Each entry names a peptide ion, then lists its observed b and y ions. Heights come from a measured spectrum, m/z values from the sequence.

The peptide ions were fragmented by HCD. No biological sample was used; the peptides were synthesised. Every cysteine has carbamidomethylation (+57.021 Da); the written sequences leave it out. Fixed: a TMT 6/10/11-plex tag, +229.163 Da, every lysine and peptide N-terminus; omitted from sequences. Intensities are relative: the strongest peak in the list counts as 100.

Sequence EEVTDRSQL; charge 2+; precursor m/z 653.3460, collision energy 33
pic 132.1019 intensité 4 <y1>
pic 260.1605 intensité 8 <y2>
pic 347.1925 intensité 7 <y3>
pic 359.2128 intensité 48 <b1>
pic 480.2534 intensité 58 <b6++>
pic 488.2554 intensité 46 <b2>
pic 503.2936 intensité 100 <y4>
pic 523.7694 intensité 24 <b7++>
pic 587.3238 intensité 47 <b3>
pic 587.7987 intensité 57 <b8++>
pic 618.3206 intensité 9 <y5>
pic 688.3715 intensité 29 <b4>
pic 719.3682 intensité 16 <y6>
pic 803.3984 intensité 74 <b5>
pic 818.4366 intensité 25 <y7>
pic 947.4792 intensité 23 <y8>

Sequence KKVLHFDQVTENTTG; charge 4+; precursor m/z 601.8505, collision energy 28
pic 177.0870 intensité 47 <y2>
pic 278.1347 intensité 6 <y3>
pic 294.2177 intensité 5 <b1++>
pic 386.2843 intensité 4 <b4+++>
pic 431.9706 intensité 6 <b5+++>
pic 480.9934 intensité 10 <b6+++>
pic 519.3358 intensité 33 <b7+++>
pic 562.0220 intensité 60 <b8+++>
pic 578.9229 intensité 8 <b4++>
pic 595.0447 intensité 92 <b9+++>
pic 628.7273 intensité 59 <b10+++>
pic 647.4523 intensité 15 <b5++>
pic 671.7415 intensité 89 <b11+++>
pic 709.7559 intensité 100 <b12+++>
pic 743.4384 intensité 24 <b13+++>
pic 778.5000 intensité 17 <b7++>
pic 842.5293 intensité 7 <b8++>
pic 892.0635 intensité 12 <b9++>
pic 1007.1086 intensité 5 <b11++>

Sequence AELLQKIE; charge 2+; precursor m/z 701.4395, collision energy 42
pic 301.2073 intensité 47 <b1>
pic 430.2499 intensité 100 <b2>
pic 543.3340 intensité 78 <b3>
pic 571.3709 intensité 36 <b6++>
pic 618.4024 intensité 29 <y3>
pic 627.9129 intensité 5 <b7++>
pic 656.4180 intensité 51 <b4>
pic 746.4610 intensité 22 <y4>
pic 784.4766 intensité 37 <b5>
pic 859.5450 intensité 14 <y5>
pic 972.6291 intensité 9 <y6>
pic 1101.6716 intensité 7 <y7>

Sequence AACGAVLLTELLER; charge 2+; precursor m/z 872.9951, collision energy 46
pic 175.1190 intensité 83 <y1>
pic 301.2073 intensité 68 <b1>
pic 304.1616 intensité 10 <y2>
pic 372.2444 intensité 30 <b2>
pic 417.2456 intensité 9 <y3>
pic 530.3297 intensité 27 <y4>
pic 532.2751 intensité 18 <b3>
pic 589.2966 intensité 44 <b4>
pic 659.3723 intensité 6 <y5>
pic 660.3337 intensité 100 <b5>
pic 687.3765 intensité 2 <y12++>
pic 759.4021 intensité 87 <b6>
pic 760.4199 intensité 32 <y6>
pic 872.4861 intensité 33 <b7>
pic 873.5040 intensité 17 <y7>
pic 985.5702 intensité 6 <b8>
pic 986.5881 intensité 7 <y8>
pic 1085.6565 intensité 2 <y9>
pic 1086.6179 intensité 3 <b9>
pic 1156.6936 intensité 1 <y10>
pic 1213.7151 intensité 3 <y11>
pic 1373.7457 intensité 2 <y12>
pic 1444.7828 intensité 2 <y13>

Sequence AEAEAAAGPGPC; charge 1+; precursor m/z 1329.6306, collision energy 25
pic 276.1013 intensité 6 <y2>
pic 430.1755 intensité 19 <y4>
pic 430.2499 intensité 3 <b2>
pic 487.1969 intensité 10 <y5>
pic 501.2870 intensité 5 <b3>
pic 558.2341 intensité 5 <y6>
pic 629.2712 intensité 4 <y7>
pic 630.3297 intensité 19 <b4>
pic 700.3083 intensité 5 <y8>
pic 701.3668 intensité 28 <b5>
pic 772.4039 intensité 54 <b6>
pic 843.4410 intensité 100 <b7>
pic 900.4624 intensité 80 <b8>
pic 997.5152 intensité 3 <b9>
pic 1054.5366 intensité 21 <b10>

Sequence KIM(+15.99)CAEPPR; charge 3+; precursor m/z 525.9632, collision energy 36
pic 175.1190 intensité 33 <y1>
pic 272.1717 intensité 4 <y2>
pic 294.2177 intensité 18 <b1++>
pic 350.7597 intensité 14 <b2++>
pic 369.2245 intensité 100 <y3>
pic 424.2774 intensité 5 <b3++>
pic 498.2671 intensité 4 <y4>
pic 504.2928 intensité 62 <b4++>
pic 539.8113 intensité 12 <b5++>
pic 569.3042 intensité 12 <y5>
pic 587.4281 intensité 4 <b1>
pic 604.3326 intensité 51 <b6++>
pic 652.8590 intensité 7 <b7++>
pic 700.5121 intensité 1 <b2>
pic 729.3348 intensité 11 <y6>
pic 876.3702 intensité 3 <y7>

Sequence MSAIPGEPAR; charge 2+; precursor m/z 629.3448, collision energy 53
pic 175.1190 intensité 100 <y1>
pic 246.1561 intensité 6 <y2>
pic 343.2088 intensité 56 <y3>
pic 361.2107 intensité 48 <b1>
pic 448.2427 intensité 100 <b2>
pic 449.2431 intensité 25 <y9++>
pic 472.2514 intensité 1 <y4>
pic 519.2798 intensité 75 <b3>
pic 529.2729 intensité 2 <y5>
pic 626.3256 intensité 12 <y6>
pic 632.3639 intensité 17 <b4>
pic 739.4097 intensité 1 <y7>
pic 786.4381 intensité 2 <b6>
pic 810.4468 intensité 1 <y8>
pic 897.4789 intensité 1 <y9>

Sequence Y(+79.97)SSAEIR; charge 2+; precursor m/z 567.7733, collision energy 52
pic 175.1190 intensité 100 <y1>
pic 288.2030 intensité 59 <y2>
pic 417.2456 intensité 3 <y3>
pic 473.1999 intensité 26 <b1>
pic 488.2827 intensité 4 <y4>
pic 560.2319 intensité 13 <b2>
pic 575.3148 intensité 3 <y5>
pic 647.2639 intensité 22 <b3>
pic 662.3468 intensité 4 <y6>
pic 718.3010 intensité 12 <b4>
pic 847.3436 intensité 5 <b5>

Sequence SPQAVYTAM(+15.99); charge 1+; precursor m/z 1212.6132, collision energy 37
pic 166.0532 intensité 3 <y1>
pic 237.0903 intensité 3 <y2>
pic 317.2022 intensité 47 <b1>
pic 338.1380 intensité 1 <y3>
pic 414.2550 intensité 2 <b2>
pic 542.3136 intensité 52 <b3>
pic 613.3507 intensité 100 <b4>
pic 712.4191 intensité 62 <b5>
pic 875.4824 intensité 27 <b6>
pic 976.5301 intensité 11 <b7>
pic 1047.5673 intensité 4 <b8>

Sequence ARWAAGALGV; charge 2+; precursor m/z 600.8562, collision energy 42
pic 118.0863 intensité 33 <y1>
pic 175.1077 intensité 61 <y2>
pic 288.1918 intensité 9 <y3>
pic 301.2073 intensité 11 <b1>
pic 393.2346 intensité 12 <b5++>
pic 421.7454 intensité 100 <b6++>
pic 457.2639 intensité 100 <b7++>
pic 513.8060 intensité 30 <b8++>
pic 542.3167 intensité 21 <b9++>
pic 643.3878 intensité 5 <b3>
pic 714.4249 intensité 7 <b4>
pic 785.4620 intensité 7 <b5>
pic 842.4835 intensité 54 <b6>
pic 900.5050 intensité 4 <y9>
pic 913.5206 intensité 63 <b7>
pic 1026.6046 intensité 8 <b8>
pic 1083.6261 intensité 6 <b9>

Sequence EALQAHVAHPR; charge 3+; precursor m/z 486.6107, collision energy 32
pic 175.1190 intensité 33 <y1>
pic 272.1717 intensité 30 <y2>
pic 358.7012 intensité 37 <y6++>
pic 394.2197 intensité 9 <y7++>
pic 409.2306 intensité 19 <y3>
pic 430.2499 intensité 22 <b2>
pic 440.2479 intensité 58 <b6++>
pic 480.2677 intensité 100 <y4>
pic 489.7821 intensité 16 <b7++>
pic 525.3007 intensité 13 <b8++>
pic 543.3340 intensité 41 <b3>
pic 579.3362 intensité 90 <y5>
pic 593.8301 intensité 5 <b9++>
pic 671.3926 intensité 49 <b4>
pic 716.3951 intensité 31 <y6>
pic 742.4297 intensité 84 <b5>
pic 787.4322 intensité 16 <y7>